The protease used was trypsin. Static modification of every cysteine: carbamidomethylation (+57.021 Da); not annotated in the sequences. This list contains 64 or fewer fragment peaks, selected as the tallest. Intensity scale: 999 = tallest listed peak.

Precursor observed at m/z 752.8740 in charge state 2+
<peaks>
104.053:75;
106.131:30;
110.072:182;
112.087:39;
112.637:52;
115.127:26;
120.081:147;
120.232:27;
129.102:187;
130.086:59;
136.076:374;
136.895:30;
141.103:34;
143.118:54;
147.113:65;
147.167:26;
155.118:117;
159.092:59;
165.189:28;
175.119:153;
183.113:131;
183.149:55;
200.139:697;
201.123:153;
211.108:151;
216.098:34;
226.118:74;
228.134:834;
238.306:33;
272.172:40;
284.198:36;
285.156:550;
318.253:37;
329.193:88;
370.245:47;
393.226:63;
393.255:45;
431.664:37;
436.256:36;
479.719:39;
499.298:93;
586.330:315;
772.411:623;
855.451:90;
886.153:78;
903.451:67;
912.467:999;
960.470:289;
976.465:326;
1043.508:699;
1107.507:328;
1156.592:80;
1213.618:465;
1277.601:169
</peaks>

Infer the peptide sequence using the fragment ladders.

Converting the precursor at m/z 752.8740 (2+) to neutral mass gives 1503.733 Da.

y ladder from the C-terminus, baseline water + proton = 19.018:
y1 175.119: +156.101 = R
y2 272.172: +97.053 = P
y3 329.193: +57.021 = G
y5 499.298: +170.105 = perhaps A + V, or G + L/I (order unknown)
y6 586.330: +87.032 = S
y7 772.411: +186.081 = W
y8 903.451: +131.040 = M
y9 960.470: +57.019 = G
y10 1107.507: +147.037 = M(+15.99)
y12 1277.601: +170.094 = perhaps A + V, or G + L/I (order unknown)
MH+ exceeds the last y ion by 227.14, corresponding to perhaps A + R, or L/I + N, or Q + V (order unknown)

b series | from N-terminus | start H+ (1.007):
b2 228.134: +227.127 = perhaps A + R, or L/I + N, or Q + V (order unknown)
b3 285.156: +57.022 = G

From b 285.156, y 1107.507 and the neutral mass: 113.09 = L/I

The steps fix <gap 227.127>GLM(ox)GMWS<gap 170.105>GPR, where a mass stands for residues that they leave open. L is written for L/I.

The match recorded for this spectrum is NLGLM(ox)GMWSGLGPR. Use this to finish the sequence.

227.127 = NL (calculated 227.127)
170.105 = GL (calculated 170.106)
Whole peptide: calculated 1503.733 Da, measured 1503.733.

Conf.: 0.98
Interpreted peaks:
175.119  y1
272.172  y2
329.193  y3
499.298  y5
586.330  y6
772.411  y7
903.451  y8
960.470  y9
1107.507  y10
1277.601  y12
228.134  b2
285.156  b3
1043.508  y10-CH4SO
1156.592  y11-CH4SO
1213.618  y12-CH4SO
211.108  b2-NH3
200.139  a2
284.198  LGL internal
104.053  Imm-M
112.087  Imm-R-NH3
159.092  Imm-W